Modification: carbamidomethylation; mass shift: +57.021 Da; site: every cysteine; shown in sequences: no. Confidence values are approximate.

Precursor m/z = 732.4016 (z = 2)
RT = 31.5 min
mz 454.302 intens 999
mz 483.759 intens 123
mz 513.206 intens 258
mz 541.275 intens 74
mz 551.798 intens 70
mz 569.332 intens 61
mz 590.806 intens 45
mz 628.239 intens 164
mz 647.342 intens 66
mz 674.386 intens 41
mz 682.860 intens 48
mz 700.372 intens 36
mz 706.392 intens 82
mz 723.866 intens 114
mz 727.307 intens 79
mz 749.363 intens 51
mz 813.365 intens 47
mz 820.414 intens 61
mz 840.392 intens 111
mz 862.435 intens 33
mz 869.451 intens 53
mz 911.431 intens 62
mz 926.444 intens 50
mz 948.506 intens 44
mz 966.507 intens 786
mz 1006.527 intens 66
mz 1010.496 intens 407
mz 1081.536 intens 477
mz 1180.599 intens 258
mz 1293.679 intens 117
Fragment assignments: y4 = 454.302, y5 +D = 569.332, y6 +H = 706.392, y7 +Y = 869.451, y8 +P = 966.507, y8++ = 483.759, y9 +D = 1081.536, y9++ = 541.275, y10 +V = 1180.599, y10++ = 590.806, y11 +L = 1293.679, y11++ = 647.342, y12++ +A = 682.860, b9 = 1010.496, y8-H2O = 948.506
Best hit: VALVDPYHDPPLK 99%
Elemental formula: C69H106N16O19
Mass error: +4.5 ppm
Intensity explained: 75%
Backbone bonds with an ion: 9 of 12
Precursor neutral mass: 1462.789 Da

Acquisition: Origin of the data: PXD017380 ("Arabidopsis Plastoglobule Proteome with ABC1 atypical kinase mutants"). Sample organism: Arabidopsis thaliana. The sample: strain: Col-0; time: 2.5 weeks growth; medium: soil, 16 hour photoperiod. Digestion of the proteins employed trypsin. The measurements were made on Q Exactive.